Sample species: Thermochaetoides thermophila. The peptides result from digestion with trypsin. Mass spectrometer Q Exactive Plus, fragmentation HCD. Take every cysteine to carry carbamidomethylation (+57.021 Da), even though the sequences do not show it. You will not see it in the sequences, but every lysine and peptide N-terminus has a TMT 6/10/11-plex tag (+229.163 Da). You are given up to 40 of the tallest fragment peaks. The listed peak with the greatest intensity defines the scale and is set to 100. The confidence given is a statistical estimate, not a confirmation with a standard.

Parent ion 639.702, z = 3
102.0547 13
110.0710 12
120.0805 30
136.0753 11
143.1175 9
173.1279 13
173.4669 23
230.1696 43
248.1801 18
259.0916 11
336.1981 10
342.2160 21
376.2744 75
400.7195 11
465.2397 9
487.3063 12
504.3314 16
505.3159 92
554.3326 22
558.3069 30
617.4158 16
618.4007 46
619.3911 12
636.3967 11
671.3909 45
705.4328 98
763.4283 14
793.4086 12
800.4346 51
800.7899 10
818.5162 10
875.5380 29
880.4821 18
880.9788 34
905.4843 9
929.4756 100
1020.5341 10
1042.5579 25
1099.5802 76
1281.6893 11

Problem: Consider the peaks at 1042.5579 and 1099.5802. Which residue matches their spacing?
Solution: Subtraction gives 57.0223, which matches the residue mass of glycine (G) (57.0215).

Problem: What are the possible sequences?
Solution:
  EQALEELGISIEK 99%

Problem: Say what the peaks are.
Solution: {"102.05": "immonium E", "230.17": "whole tag", "259.09": "EE internal", "376.27": "y_1+", "487.31": "y_2-H2O+", "505.32": "y_2+", "558.31": "b_3+", "618.40": "y_3+", "671.39": "b_4+", "705.43": "y_4+", "800.43": "b_5+", "818.52": "y_5+", "875.54": "y_6+", "929.48": "b_6+", "1042.56": "b_7+", "1099.58": "b_8+", "1281.69": "b_10-H2O+"}

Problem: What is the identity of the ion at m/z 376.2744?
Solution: The signal at m/z 376.2744 is annotated y_1+: the last residue (K), charge 1+.

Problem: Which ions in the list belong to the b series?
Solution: b3, b4, b5, b6, b7 and b8.

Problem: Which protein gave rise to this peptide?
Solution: Putative microtubule motor protein (CTHT_0062530, G0SE58, Chaetomium thermophilum), residues 470 to 482.